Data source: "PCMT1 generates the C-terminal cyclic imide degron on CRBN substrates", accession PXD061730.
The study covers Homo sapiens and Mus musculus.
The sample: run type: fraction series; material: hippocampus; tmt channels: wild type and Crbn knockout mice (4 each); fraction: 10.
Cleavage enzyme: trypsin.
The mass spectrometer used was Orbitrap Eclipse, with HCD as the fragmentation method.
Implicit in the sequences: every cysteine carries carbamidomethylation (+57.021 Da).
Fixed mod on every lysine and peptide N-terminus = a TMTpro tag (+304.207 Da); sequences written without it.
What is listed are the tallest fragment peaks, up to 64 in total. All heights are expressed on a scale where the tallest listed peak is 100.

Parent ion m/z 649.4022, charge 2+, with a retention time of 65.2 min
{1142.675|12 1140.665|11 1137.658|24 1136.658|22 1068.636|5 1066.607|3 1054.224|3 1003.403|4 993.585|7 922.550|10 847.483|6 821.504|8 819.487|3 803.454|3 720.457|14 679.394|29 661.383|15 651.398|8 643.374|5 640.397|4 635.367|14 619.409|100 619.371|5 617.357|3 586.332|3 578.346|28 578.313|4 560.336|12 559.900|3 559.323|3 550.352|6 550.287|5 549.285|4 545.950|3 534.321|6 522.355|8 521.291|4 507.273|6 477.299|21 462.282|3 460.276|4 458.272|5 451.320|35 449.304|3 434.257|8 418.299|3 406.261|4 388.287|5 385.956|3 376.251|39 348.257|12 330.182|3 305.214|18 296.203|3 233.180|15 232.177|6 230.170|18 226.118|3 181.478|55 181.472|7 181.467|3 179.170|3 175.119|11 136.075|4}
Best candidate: ATTTPAK - 0.99
Modified residues: only the fixed ones
Molecular formula: C45[13C]14H102N10[15N]4O17
Theoretical neutral mass: 1296.7898 Da
Precursor mass error: +0.0 ppm
Bond coverage: 6 of 6
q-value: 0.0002
Protein: Nucleolin (Ncl, P09405)
Location: 56-62
Protein's organism: Mus musculus
Neutral mass: 1296.790 Da
Fragment matches:
y1+: 451.320
y2+: 522.355
y3+: 619.409
y4+: 720.457
y5+: 821.504
y6+: 922.550
b1+: 376.251
b2+: 477.299
b3+: 578.346
b4+: 679.394
b6+: 847.483
b3-H2O+: 560.336
b4-H2O+: 661.383
a1+: 348.257
a2+: 449.304
a3+: 550.352
a4+: 651.398
a6+: 819.487
prec-H2O++: 640.397
whole tag: 305.214